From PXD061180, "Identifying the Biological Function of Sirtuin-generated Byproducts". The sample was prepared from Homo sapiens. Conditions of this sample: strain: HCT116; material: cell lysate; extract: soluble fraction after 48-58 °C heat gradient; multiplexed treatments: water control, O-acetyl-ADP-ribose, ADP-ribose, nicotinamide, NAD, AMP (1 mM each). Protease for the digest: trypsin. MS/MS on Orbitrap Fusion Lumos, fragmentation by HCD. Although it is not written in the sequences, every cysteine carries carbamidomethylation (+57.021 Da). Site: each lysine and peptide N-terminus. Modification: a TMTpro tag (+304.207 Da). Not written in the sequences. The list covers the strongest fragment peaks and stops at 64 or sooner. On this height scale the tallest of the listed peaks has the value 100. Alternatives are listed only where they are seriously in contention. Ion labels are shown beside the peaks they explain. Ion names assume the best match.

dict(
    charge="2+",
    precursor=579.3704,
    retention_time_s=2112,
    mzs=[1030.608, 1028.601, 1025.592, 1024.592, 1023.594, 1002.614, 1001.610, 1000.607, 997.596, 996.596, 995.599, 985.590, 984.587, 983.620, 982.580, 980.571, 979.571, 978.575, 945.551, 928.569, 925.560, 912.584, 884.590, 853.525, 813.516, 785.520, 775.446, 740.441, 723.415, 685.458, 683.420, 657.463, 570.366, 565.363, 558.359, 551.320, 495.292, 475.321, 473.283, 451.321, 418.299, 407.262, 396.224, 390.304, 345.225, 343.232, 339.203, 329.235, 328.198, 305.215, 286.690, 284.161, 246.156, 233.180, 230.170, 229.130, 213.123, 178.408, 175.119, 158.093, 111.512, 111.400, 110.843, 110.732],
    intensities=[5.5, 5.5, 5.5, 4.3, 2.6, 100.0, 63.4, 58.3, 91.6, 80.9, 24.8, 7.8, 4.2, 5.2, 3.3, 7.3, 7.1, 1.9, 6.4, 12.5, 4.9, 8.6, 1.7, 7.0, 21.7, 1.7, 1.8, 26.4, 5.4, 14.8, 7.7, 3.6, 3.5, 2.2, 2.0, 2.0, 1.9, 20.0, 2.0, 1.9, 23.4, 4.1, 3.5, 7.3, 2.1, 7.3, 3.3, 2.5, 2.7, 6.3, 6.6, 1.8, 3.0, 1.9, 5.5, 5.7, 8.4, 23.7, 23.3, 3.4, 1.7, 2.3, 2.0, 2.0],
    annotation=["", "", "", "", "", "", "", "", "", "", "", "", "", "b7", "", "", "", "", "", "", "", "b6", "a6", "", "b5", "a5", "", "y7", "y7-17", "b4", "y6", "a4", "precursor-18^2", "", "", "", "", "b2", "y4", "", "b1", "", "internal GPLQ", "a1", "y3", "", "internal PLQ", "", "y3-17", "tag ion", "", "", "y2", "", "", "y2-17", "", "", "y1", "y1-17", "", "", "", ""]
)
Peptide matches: {"LGPLQVAR": "99%"}
PTMs: only the fixed ones | Calculated monoisotopic mass: 1156.7253 Da | Share of listed intensity explained: 26% | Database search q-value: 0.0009